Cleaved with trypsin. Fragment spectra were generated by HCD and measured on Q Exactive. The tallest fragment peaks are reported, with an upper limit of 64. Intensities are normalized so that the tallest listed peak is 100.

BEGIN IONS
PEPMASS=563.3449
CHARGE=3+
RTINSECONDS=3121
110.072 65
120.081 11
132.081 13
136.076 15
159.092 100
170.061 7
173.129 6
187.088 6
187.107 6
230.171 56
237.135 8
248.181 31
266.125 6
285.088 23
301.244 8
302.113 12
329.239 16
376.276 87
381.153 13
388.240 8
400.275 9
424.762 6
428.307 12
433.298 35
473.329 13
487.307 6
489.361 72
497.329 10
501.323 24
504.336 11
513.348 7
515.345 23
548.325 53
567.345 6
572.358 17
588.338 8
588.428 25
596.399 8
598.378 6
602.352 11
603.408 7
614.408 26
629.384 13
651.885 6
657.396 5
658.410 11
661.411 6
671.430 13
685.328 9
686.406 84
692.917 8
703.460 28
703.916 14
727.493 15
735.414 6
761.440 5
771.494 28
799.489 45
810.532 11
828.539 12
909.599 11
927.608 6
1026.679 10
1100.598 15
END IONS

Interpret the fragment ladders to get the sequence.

Precursor m/z 563.3449, charge 3+, neutral mass 1687.013 Da.

y ladder (C-terminus first), start = water + proton (19.018):
y1 376.276: +357.258 = K(+229.16)
y2 489.361: +113.085 = L/I
y3 588.428: +99.067 = V
y4 703.460: +115.032 = D
Step from the final y ion to the whole peptide (MH+): 984.56 = a gap of unknown composition

b ions: N-terminus first, starting mass one proton (1.007):
b2 388.240: +387.233 = a gap, perhaps A + S, or G + T, after taking off the terminal +229.16
b3 501.323: +113.083 = L/I
b4 572.358: +71.035 = A
b5 629.384: +57.026 = G
b6 686.406: +57.022 = G
b7 799.489: +113.083 = L/I
b9 1100.598: +301.109 = a gap, perhaps D + W
From the last b ion up to MH+ less water: 569.41 = a gap of unknown composition

Given the precursor mass, the b ion at 799.489 and the y ion at 703.460 break bonds that are 186.08 apart: W

Sequence with mass gaps: {387.233}LAGGLWDVLK(+229.16). L is written for L/I.

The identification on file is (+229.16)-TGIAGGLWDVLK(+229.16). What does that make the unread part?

(+229.16)-TG weighs 387.232, for the gap of 387.233.
Its calculated mass is 1687.007 Da, and the precursor gives 1687.013.

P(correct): 0.99
Fragment ions:
376.276: y1
489.361: y2
588.428: y3
703.460: y4
388.240: b2
501.323: b3
572.358: b4
629.384: b5
686.406: b6
799.489: b7
1100.598: b9
473.329: a3
658.410: a6
771.494: a7
302.113: internal-WD
159.092: Imm-W
230.171: whole tag